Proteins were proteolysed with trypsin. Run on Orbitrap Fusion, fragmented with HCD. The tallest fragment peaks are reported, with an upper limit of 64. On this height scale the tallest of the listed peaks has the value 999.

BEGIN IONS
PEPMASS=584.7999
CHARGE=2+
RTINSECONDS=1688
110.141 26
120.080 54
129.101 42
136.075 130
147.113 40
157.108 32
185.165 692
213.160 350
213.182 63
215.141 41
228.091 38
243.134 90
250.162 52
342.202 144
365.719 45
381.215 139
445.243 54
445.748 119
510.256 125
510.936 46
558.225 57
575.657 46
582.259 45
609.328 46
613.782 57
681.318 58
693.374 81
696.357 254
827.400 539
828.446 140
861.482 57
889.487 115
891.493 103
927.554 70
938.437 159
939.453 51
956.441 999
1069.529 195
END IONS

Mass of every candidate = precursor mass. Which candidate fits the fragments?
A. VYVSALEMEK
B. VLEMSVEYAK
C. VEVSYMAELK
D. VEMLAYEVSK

Choose B, VLEMSVEYAK.

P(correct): 99%
Annotated peaks: 956.441 is y8, 185.165 is a2, 827.400 is y7, 213.160 is b2, 696.357 is y6, 1069.529 is y9, 938.437 is y8-H2O, 342.202 is b3, 381.215 is y3, 136.075 is imm(Y), 510.256 is y4, 243.134 is int LE, 609.328 is y5, 129.101 is y1-H2O, 215.141 is int LE-CO, 147.113 is y1